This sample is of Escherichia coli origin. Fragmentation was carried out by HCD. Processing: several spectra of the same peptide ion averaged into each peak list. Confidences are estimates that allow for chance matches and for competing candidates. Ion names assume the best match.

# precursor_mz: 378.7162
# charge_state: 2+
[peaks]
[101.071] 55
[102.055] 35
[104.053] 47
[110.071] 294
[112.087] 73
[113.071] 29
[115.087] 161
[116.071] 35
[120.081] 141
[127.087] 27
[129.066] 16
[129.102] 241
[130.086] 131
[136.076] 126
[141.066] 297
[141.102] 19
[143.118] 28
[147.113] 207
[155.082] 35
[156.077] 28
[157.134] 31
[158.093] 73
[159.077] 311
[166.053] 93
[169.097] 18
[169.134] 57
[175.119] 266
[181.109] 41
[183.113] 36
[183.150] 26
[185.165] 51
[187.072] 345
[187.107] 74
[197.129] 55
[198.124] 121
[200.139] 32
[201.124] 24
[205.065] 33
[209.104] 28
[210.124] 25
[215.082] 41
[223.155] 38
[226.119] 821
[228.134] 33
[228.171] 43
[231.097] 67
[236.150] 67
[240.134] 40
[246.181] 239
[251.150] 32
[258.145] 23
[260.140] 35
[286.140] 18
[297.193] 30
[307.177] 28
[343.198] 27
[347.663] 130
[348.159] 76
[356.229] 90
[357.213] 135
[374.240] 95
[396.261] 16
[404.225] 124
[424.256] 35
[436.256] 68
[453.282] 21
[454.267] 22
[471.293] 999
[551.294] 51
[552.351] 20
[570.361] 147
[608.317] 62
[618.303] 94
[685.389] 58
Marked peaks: y1 +K at 147.113; y2 +V at 246.181; y3 +Q at 374.240; y4 +P at 471.293; y4^2 at 236.150; y5 +V at 570.361; y6 +D at 685.389; y6^2 at 343.198; b2 +AD at 187.072; b3 +V at 286.140; y1-18 at 129.102; y1-17 at 130.086; y2-18 at 228.171; y3-18 at 356.229; y3-17 at 357.213; y4-18 at 453.282; y4-17 at 454.267; a2 at 159.077; a3 at 258.145; internal VPQV at 424.256; immonium Q at 101.071
ID: ADVPQVK (prob. 0.99)
PTMs: none; Elemental formula: C33H57N9O11